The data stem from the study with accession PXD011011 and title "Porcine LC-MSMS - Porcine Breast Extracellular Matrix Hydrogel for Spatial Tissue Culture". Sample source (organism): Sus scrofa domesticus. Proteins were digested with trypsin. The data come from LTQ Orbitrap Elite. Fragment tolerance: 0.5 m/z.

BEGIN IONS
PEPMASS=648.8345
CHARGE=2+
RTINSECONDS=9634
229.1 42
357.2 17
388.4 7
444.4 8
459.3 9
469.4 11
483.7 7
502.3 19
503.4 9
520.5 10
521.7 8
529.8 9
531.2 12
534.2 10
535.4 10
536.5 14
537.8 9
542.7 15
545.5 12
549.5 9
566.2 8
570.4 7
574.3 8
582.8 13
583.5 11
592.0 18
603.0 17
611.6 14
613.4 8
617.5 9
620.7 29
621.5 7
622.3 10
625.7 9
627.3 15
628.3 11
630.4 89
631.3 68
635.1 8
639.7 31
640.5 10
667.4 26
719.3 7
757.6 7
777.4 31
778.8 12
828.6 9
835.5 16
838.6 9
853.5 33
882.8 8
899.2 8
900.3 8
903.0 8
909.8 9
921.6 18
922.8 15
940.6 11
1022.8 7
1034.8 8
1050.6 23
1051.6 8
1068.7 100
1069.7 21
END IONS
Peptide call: VYIGSFWSQPL - firm, 99%
PTMs: none | Elemental formula: C64H89N13O16 | Calculated monoisotopic mass: 1295.6550 Da | Mass error: -0.4 ppm | Explained intensity: 50% | Backbone bonds with an ion: 7 of 10 | Measured neutral mass: 1295.654 Da
Peak annotations:
  1068.7 b9
  630.4 y5
  229.1 y2
  853.5 b7
  777.4 y6
  639.7 precursor-H2O²⁺
  667.4 b6
  1050.6 b9-H2O
  1069.7 b9 13C
  502.3 b5-H2O
  921.6 y8
  357.2 y3
  835.5 b7-H2O
  940.6 b8
  520.5 b5
  1051.6 b9-H2O 13C
  1034.8 y9
  613.4 y5-NH3
  444.4 y4